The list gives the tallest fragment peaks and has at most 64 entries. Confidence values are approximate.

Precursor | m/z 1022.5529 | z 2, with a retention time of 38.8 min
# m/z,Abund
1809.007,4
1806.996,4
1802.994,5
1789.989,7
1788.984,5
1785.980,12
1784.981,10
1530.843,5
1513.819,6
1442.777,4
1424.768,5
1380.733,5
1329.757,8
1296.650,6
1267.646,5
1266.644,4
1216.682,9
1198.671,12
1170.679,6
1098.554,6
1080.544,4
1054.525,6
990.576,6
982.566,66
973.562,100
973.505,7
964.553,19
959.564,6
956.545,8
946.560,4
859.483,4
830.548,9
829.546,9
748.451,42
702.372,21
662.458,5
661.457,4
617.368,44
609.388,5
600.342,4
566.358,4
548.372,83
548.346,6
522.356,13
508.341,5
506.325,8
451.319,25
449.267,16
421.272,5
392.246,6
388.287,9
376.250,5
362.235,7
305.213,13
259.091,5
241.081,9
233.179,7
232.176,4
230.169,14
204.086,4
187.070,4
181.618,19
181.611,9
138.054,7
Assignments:
451.319: y(1) +K(tmtpro)
522.356: y(2) +A
748.451: y(4) +PE
990.576: y(6) +LE
1329.757: y(9) +PLE
392.246: b(1) +(tmtpro)-S
548.346: b(2) +R
1054.525: b(6)
1296.650: b(8) +LE
859.483: y(5)-18
617.368: b(3)-98
956.545: b(6)-98
1198.671: b(8)-98
1424.768: b(10)-98
973.562: precursor-98^2
305.213: tag ion
Matches:
* (tmtpro)-SRS(ph)PLELEPEAK(tmtpro) (confidence 0.99)
Mods: a TMTpro tag on the N-terminus, phosphorylation on S3 and a TMTpro tag on K12; Elemental formula: C74[13C]14H149N18[15N]4O30P; Monoisotopic mass: 2043.0899 Da; Mass error: +0.7 ppm; Matched intensity: 39%; Protein match: DNA damage-binding protein 2 (DDB2, Q92466); Taxon: Homo sapiens

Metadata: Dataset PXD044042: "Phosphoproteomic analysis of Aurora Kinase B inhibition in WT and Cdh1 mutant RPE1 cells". Species sampled: Homo sapiens. The sample: strain: RPE1; material: cells; tmt mix: wild type and Cdh1 mutant, barasertib and untreated. The peptides come from proteins digested with trypsin. Recorded with HCD fragmentation (instrument: Orbitrap Eclipse).